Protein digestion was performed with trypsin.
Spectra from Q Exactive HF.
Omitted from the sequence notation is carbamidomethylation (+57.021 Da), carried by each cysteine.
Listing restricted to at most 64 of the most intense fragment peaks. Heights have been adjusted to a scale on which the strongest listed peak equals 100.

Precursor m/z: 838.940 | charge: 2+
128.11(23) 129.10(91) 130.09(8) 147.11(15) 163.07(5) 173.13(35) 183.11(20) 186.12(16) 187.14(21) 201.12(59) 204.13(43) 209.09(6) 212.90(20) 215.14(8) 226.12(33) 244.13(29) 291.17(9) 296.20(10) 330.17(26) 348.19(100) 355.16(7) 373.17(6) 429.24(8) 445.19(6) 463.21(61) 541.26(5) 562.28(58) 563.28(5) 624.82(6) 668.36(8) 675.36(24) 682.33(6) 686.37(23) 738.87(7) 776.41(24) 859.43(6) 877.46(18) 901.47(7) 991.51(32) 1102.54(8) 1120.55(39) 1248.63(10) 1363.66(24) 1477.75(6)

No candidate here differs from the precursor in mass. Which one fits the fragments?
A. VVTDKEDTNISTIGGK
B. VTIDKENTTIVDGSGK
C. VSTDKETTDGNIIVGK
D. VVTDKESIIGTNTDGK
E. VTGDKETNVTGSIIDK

VTIDKENTTIVDGSGK, candidate B. Matched fragment ions of the b and y series: 2 for A, 20 for B, 2 for C, 2 for D and 5 for E.

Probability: 0.99
Interpreted peaks:
- y1-H2O, 129.10
- y1-NH3, 130.09
- y1, 147.11
- a2, 173.13
- b2-H2O, 183.11
- y2-H2O, 186.12
- internal TI-CO, 187.14
- b2, 201.12
- y2, 204.13
- internal TI, 215.14
- internal DK, 244.13
- y3, 291.17
- b3-H2O, 296.20
- y4, 348.19
- internal DKE-H2O, 355.16
- internal DKE, 373.17
- b4, 429.24
- y5, 463.21
- y6, 562.28
- y12 2+, 624.82
- b6-H2O, 668.36
- y7, 675.36
- y13 2+, 682.33
- b6, 686.37
- y14 2+, 738.87
- y8, 776.41
- y9, 877.46
- b8, 901.47
- y10, 991.51
- y11-H2O, 1102.54
- y11, 1120.55
- y12, 1248.63
- y13, 1363.66